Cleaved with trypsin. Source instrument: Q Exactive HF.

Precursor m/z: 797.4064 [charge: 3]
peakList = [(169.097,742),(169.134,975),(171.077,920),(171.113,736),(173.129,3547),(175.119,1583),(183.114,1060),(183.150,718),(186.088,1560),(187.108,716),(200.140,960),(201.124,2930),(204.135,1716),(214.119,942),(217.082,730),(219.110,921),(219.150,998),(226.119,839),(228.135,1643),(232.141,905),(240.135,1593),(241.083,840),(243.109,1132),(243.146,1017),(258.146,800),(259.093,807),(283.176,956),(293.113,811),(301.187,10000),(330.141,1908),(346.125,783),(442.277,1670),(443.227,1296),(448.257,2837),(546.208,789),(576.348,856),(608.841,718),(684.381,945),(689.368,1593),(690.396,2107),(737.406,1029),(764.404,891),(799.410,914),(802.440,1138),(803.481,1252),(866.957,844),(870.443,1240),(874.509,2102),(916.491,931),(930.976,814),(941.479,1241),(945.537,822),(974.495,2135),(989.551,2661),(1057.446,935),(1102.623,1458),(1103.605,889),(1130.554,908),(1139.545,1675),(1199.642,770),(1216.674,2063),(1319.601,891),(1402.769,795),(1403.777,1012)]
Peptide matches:
- LSGGQSEEEASVNLDAINKFPGK (confident)
PTMs: none
Formula: C102H164N28O38
Theoretical neutral mass: 2389.1761 Da
Precursor error: +8.9 ppm
Share of listed intensity explained: 70%
Backbone bonds with an ion: 16 of 22
Measured neutral mass: 2389.197 Da
Specificity: one end was not made by the enzyme
Assignments:
173.129,a(2)
183.114,b(2)-18
186.088,int(GQ)
187.108,y(2)-17
200.140,int(NL-28)
201.124,b(2)
204.135,y(2)
214.119,int(VN)
217.082,int(SE)
228.135,int(NL)
240.135,b(3)-18
241.083,int(EE-18)
243.109,int(GGQ)
243.146,int(NK)
258.146,b(3)
259.093,int(EE)
283.176,y(3)-18
301.187,y(3)
330.141,int(SGGQ)
346.125,int(SEE)
443.227,b(5)
448.257,y(4)
576.348,y(5)
608.841,y(11)^2
690.396,y(6)
737.406,y(14)^2
803.481,y(7)
874.509,y(8)
930.976,y(17)^2
974.495,y(18)^2
989.551,y(9)
1057.446,b(11)-18
1102.623,y(10)
1130.554,y(22)-17^2
1199.642,y(11)-17
1216.674,y(11)
1402.769,y(13)
1403.777,y(13)+i